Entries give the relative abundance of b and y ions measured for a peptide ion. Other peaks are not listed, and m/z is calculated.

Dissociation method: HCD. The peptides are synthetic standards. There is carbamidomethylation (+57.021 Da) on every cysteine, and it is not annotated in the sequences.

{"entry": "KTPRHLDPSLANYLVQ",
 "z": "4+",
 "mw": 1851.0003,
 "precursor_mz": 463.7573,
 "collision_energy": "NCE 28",
 "peaks": [[665.865, 999, "b12++"], [147.076, 855, "y1"], [747.397, 698, "b13++"], [516.783, 660, "b9++"], [573.325, 657, "b10++"], [608.844, 373, "b11++"], [246.145, 233, "y2"], [803.939, 227, "b14++"], [424.741, 186, "b7++"], [848.474, 115, "b7"], [444.246, 67, "b12+++"], [498.600, 61, "b13+++"], [473.267, 59, "b8++"], [344.858, 58, "b9+++"], [522.292, 50, "y4"], [359.229, 40, "y3"], [636.335, 32, "y5"], [406.231, 26, "b11+++"], [230.150, 25, "b2"], [707.372, 22, "y6"], [283.496, 18, "b7+++"], [509.276, 18, "y13+++"], [367.227, 15, "b6++"], [575.309, 15, "y15+++"], [382.552, 12, "b10+++"]]}

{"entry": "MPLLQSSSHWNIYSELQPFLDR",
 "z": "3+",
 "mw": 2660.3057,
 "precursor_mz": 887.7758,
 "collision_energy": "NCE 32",
 "peaks": [[647.351, 999, "y5"], [1267.632, 635, "y10"], [342.185, 628, "b3"], [1104.568, 556, "y9"], [641.306, 502, "b11++"], [175.119, 356, "y1"], [888.494, 356, "y7"], [775.410, 265, "y6"], [1494.759, 223, "y12"], [1017.536, 186, "y8"], [1380.716, 174, "y11"], [229.101, 127, "b2"], [697.848, 124, "b12++"], [491.245, 123, "b9++"], [455.269, 121, "b4"], [981.482, 111, "b9"], [324.179, 109, "y5++"], [290.146, 81, "y2"], [583.327, 81, "b5"], [1160.572, 75, "y19++"], [1281.604, 72, "b11"], [757.391, 63, "b7"], [584.284, 61, "b10++"], [1394.688, 59, "b12"], [1265.640, 56, "y21++"], [550.298, 53, "y4"], [403.230, 52, "y3"], [1217.114, 46, "y20++"], [1104.029, 42, "y18++"], [1167.562, 40, "b10"], [909.452, 31, "y14++"], [1040.000, 30, "y17++"], [779.380, 22, "b13++"]]}

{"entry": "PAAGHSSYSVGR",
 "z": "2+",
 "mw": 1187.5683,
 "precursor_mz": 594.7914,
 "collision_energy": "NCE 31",
 "peaks": [[755.368, 999, "y7"], [510.746, 806, "y10++"], [546.265, 613, "y11++"], [949.449, 419, "y9"], [1020.486, 399, "y10"], [668.336, 354, "y6"], [446.717, 341, "y8++"], [892.427, 324, "y8"], [169.097, 304, "b2"], [434.215, 278, "b5"], [240.134, 222, "b3"], [475.228, 214, "y9++"], [297.156, 166, "b4"], [1091.523, 165, "y11"], [581.304, 112, "y5"], [418.241, 105, "y4"], [521.247, 96, "b6"], [175.119, 84, "y1"], [232.140, 73, "y2"], [261.127, 54, "b6++"], [331.209, 45, "y3"], [608.279, 43, "b7"], [771.342, 37, "b8"], [957.442, 17, "b10"], [858.374, 16, "b9"], [1014.464, 16, "b11"]]}

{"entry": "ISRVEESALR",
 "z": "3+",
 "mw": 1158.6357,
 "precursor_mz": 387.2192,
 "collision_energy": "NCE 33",
 "peaks": [[523.783, 999, "y9++"], [175.119, 159, "y1"], [446.272, 145, "y4"], [575.315, 73, "y5"], [359.240, 64, "y3"], [288.203, 59, "y2"], [480.267, 51, "y8++"], [803.426, 51, "y7"], [704.357, 44, "y6"], [585.336, 39, "b5"], [357.224, 26, "b3"], [872.447, 24, "b8"], [714.378, 15, "b6"], [201.123, 11, "b2"], [456.293, 8, "b4"], [293.171, 3, "b5++"], [801.410, 3, "b7"], [179.116, 3, "b3++"], [223.640, 3, "y4++"], [180.124, 2, "y3++"], [357.693, 2, "b6++"], [493.269, 1, "b9++"], [401.209, 1, "b7++"], [228.650, 1, "b4++"], [144.605, 1, "y2++"], [402.217, 1, "y7++"]]}

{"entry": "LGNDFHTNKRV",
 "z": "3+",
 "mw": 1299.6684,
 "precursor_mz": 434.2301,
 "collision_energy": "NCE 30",
 "peaks": [[594.299, 999, "y10++"], [565.789, 182, "y9++"], [451.254, 177, "y7++"], [617.373, 162, "y5"], [377.720, 150, "y6++"], [754.432, 118, "y6"], [508.767, 79, "y8++"], [171.113, 54, "b2"], [516.325, 46, "y4"], [901.500, 24, "y7"], [274.187, 20, "y2"], [118.086, 17, "y1"], [400.183, 15, "b4"], [402.282, 11, "y3"], [309.190, 9, "y5++"], [1016.527, 9, "y8"]]}

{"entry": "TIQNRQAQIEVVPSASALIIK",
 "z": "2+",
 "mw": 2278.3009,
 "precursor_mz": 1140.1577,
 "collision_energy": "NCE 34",
 "peaks": [[1380.759, 999, "b12"], [591.815, 487, "b10++"], [641.349, 406, "b11++"], [899.556, 281, "y9"], [1281.691, 277, "b11"], [260.197, 228, "y2"], [1182.623, 194, "b10"], [690.883, 178, "b12++"], [373.281, 139, "y3"], [147.113, 129, "y1"], [1053.580, 115, "b9"], [486.365, 96, "y4"], [940.496, 91, "b8"], [998.624, 63, "y10"], [1907.035, 56, "b18"], [613.342, 51, "b5"], [557.402, 50, "y5"], [644.434, 45, "y6"], [812.437, 45, "b7"], [1793.950, 41, "b17"], [954.021, 36, "b18++"], [897.479, 35, "b17++"], [1635.881, 30, "b15"], [343.198, 30, "b3"], [1226.735, 27, "y12"], [861.960, 23, "b16++"], [741.400, 22, "b6"], [215.139, 21, "b2"], [1097.693, 20, "y11"], [715.471, 20, "y7"], [1564.844, 17, "b14"], [802.503, 17, "y8"], [818.444, 16, "b15++"], [1339.820, 16, "y13"], [1722.913, 15, "b16"], [1033.092, 15, "y19++"], [1010.563, 15, "b19++"]]}

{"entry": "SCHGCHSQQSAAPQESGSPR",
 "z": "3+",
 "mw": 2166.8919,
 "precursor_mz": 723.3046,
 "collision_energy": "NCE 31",
 "peaks": [[857.411, 999, "y8"], [429.209, 779, "y8++"], [656.251, 452, "b12++"], [620.733, 375, "b11++"], [928.448, 297, "y9"], [1311.495, 233, "b12"], [541.698, 228, "b9++"], [503.257, 168, "y5"], [585.214, 159, "b10++"], [632.300, 131, "y6"], [999.485, 118, "y10"], [1086.517, 117, "y11"], [760.358, 108, "y7"], [477.669, 84, "b8++"], [892.392, 80, "y17++"]]}

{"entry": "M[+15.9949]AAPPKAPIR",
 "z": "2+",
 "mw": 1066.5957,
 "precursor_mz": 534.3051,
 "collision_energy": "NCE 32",
 "peaks": [[778.493, 999, "y7"], [389.750, 767, "y7++"], [219.080, 488, "b2"], [290.117, 327, "b3"], [681.441, 253, "y6"], [849.531, 120, "y8"], [425.269, 113, "y8++"], [341.224, 89, "y6++"], [175.119, 65, "y1"], [456.293, 55, "y4"], [385.256, 51, "y3"], [920.568, 35, "y9"], [584.388, 29, "y5"], [460.787, 15, "y9++"], [893.491, 10, "b9"], [292.698, 8, "y5++"], [683.354, 7, "b7"], [387.170, 5, "b4"]]}

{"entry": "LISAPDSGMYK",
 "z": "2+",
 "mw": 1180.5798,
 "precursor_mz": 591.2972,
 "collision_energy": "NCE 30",
 "peaks": [[955.419, 999, "y9"], [797.350, 539, "y7"], [227.175, 309, "b2"], [147.113, 309, "y1"], [585.270, 157, "y5"], [399.179, 155, "y7++"], [868.387, 117, "y8"], [314.207, 84, "b3"], [1068.503, 56, "y10"], [310.176, 51, "y2"]]}

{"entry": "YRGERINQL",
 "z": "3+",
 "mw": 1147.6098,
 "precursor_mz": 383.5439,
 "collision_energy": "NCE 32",
 "peaks": [[445.236, 999, "b7++"], [331.672, 430, "b5++"], [132.102, 247, "y1"], [509.265, 210, "b8++"], [506.236, 91, "b4"], [388.214, 84, "b6++"], [320.172, 70, "b2"]]}